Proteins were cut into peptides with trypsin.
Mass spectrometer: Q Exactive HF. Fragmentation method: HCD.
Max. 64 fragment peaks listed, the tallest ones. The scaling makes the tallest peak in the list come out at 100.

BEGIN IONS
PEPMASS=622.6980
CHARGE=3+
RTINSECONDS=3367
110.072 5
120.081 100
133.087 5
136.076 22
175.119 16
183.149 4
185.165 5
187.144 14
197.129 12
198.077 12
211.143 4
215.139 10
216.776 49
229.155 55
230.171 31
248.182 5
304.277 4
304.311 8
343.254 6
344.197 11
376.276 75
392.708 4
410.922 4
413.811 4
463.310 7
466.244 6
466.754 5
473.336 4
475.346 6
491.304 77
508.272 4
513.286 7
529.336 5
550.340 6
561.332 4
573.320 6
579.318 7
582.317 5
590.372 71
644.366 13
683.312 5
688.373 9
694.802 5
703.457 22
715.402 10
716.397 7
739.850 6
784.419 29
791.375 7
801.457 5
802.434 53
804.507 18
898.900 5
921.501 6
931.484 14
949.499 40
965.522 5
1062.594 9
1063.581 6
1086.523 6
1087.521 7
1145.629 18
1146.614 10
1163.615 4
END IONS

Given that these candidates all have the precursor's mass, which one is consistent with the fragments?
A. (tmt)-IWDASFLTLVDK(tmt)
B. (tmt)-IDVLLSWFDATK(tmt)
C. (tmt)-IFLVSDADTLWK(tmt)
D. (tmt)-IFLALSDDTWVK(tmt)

The answer is A.

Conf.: high
Assignments: imm F at 120.081 | internal LT-28 at 187.144 | internal LT-18 at 197.129 | internal LT at 215.139 | cleaved tag at 230.171 | b1 at 343.254 | y1 at 376.276 | y2 at 491.304 | b2 at 529.336 | y3 at 590.372 | b3 at 644.366 | y4 at 703.457 | b4 at 715.402 | b5-18 at 784.419 | b5 at 802.434 | y5 at 804.507 | a6 at 921.501 | b6-18 at 931.484 | b6 at 949.499 | b7 at 1062.594 | b8-18 at 1145.629